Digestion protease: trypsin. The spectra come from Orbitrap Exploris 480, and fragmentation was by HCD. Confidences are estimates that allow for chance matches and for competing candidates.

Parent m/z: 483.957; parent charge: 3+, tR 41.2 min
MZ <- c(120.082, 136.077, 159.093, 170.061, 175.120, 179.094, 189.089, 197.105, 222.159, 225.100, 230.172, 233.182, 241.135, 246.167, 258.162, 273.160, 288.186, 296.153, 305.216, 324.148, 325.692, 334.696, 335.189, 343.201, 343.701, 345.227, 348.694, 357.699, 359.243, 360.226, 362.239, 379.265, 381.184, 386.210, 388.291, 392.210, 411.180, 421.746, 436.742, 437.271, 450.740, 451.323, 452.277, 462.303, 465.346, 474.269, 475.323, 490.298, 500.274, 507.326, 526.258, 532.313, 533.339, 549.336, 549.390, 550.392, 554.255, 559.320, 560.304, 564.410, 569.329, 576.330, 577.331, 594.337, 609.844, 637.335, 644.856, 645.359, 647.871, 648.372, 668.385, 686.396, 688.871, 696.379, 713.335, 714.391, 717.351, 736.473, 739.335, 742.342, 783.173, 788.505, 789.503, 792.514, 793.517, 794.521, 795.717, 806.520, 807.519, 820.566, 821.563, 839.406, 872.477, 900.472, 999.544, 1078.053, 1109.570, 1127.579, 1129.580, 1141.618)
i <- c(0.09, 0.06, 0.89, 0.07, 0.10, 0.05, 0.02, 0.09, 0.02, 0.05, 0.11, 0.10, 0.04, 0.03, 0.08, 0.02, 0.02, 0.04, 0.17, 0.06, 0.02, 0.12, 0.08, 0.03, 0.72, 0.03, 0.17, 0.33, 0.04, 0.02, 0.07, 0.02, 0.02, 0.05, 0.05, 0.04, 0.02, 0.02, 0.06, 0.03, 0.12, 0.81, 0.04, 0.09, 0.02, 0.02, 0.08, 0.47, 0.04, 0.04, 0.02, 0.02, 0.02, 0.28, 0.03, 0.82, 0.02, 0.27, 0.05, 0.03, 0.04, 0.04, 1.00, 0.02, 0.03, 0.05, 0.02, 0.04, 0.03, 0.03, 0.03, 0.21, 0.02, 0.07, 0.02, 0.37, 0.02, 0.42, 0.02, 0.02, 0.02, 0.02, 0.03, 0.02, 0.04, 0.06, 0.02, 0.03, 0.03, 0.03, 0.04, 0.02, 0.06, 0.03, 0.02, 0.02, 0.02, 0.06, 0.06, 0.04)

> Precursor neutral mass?
1448.849 Da, obtained as 3 × (m/z − 1.00728).

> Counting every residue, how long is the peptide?
It has 7 residues.

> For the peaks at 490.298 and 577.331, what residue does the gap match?
The difference is 87.033, which corresponds to serine (S), residue mass 87.032.

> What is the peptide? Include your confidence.
[+304.2071]-GQSHWVK[+304.2071]
Reliability: 0.99
Competing matches: -

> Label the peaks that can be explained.
159.093 imm. W, 197.105 internal SH-CO, 225.100 internal SH, 296.153 internal HW-CO, 305.216 whole tag, 324.148 internal HW, 348.694 b4-H2O++, 357.699 b4++, 360.226 y3-NH3++, 362.239 b1+, 411.180 internal SHW, 437.271 y4++, 450.740 b5++, 451.323 y1+, 462.303 a2+, 490.298 b2+, 500.274 b6++, 549.336 a3+, 550.392 y2+, 559.320 b3-H2O+, 560.304 b3-NH3+, 577.331 b3+, 686.396 a4+, 696.379 b4-H2O+, 714.391 b4+, 736.473 y3+, 872.477 a5+, 900.472 b5+, 999.544 b6+

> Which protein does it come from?
Nucleoporin SEH1 (Seh1l, Q8R2U0), residues 99 to 105.

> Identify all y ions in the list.
y1, y2, y3 and y4.